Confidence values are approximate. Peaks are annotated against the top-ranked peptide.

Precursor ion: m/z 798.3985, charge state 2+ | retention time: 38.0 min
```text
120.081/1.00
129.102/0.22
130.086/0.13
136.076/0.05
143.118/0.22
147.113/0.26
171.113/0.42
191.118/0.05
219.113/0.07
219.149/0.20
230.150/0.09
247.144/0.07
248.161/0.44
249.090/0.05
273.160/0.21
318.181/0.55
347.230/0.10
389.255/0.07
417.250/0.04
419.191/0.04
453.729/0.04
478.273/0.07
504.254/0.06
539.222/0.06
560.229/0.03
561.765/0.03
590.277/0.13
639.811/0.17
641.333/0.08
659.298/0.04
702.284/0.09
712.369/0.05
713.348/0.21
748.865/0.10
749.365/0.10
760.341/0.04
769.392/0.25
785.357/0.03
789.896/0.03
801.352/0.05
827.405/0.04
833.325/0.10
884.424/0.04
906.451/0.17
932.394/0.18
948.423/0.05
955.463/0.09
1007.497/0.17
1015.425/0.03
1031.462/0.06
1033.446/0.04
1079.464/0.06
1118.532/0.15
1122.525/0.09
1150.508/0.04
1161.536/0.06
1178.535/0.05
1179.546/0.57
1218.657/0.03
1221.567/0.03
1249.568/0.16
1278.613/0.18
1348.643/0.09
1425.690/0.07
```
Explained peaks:
ion	m/z
F immonium	120.081
y1-H2O	129.102
y1-NH3	130.086
a2	143.118
y1	147.113
b2	171.113
internal AF-CO	191.118
internal AF	219.113
internal VF-CO	219.149
y2-H2O	230.150
internal VF	247.144
y2	248.161
b3	318.181
y3	347.230
a4	389.255
b4	417.250
internal FVGD	419.191
y8++	453.729
y9++	504.254
y10++	561.765
y11++	590.277
y12++	639.811
y5	641.333
y6	712.369
y13++	713.348
y7	769.392
b8	827.405
b9	884.424
y8	906.451
b10	955.463
y9	1007.497
y10	1122.525
y11-H2O	1161.536
y11	1179.546
a12	1221.567
b12	1249.568
y12	1278.613
b13	1348.643
y13	1425.690
Plausible peptides:
1. AVFVGDTHGAFM[Oxidation]VTK | 99%
PTMs: oxidation on M12 | Formula: C72H110N18O21S | Theoretical neutral mass: 1594.7814 Da | Cleavages seen: 12 of 14 | Observed mass: 1594.782 Da

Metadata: Recorded for this sample: organism: Metallosphaera javensis; material: whole cells; treatment: none (host monoculture). Enzymatic digestion was performed using trypsin. Setup: Orbitrap Exploris 480, HCD.